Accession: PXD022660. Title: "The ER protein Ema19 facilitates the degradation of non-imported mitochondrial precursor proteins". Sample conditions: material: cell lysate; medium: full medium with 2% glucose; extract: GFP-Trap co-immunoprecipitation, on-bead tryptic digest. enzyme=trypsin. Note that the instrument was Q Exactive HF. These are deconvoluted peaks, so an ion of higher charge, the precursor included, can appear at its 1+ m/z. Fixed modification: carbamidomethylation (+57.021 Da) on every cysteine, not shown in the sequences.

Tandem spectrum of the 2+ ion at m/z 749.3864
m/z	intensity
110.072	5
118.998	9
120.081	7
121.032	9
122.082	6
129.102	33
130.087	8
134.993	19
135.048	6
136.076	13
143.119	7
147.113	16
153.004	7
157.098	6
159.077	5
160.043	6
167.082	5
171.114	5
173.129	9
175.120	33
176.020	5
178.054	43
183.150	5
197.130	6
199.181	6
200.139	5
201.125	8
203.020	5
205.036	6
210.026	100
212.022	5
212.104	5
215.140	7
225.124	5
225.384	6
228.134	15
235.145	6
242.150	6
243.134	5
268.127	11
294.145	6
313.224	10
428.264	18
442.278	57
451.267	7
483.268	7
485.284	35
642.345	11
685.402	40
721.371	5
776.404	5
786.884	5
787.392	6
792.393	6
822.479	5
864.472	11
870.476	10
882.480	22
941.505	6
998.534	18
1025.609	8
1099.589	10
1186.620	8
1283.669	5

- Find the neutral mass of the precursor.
  1496.758 Da; that is (m/z − 1.00728) times 2.

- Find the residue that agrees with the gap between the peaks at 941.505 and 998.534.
  Difference 57.029, in line with glycine (G) (residue mass 57.021).

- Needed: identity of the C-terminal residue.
  Arginine, written R.

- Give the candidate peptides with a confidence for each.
  (ac)-ATPSTGANNSIPAVR (99%)

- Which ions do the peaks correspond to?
  y1: 175.120
y4: 442.278
y8: 870.476
y9: 941.505
y10: 998.534
y11: 1099.589
y12: 1186.620
y13: 1283.669
y13^2: 642.345
b3-18: 294.145

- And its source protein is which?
  Protein TEM1 (TEM1, P38987, Saccharomyces cerevisiae), residues 2 to 16.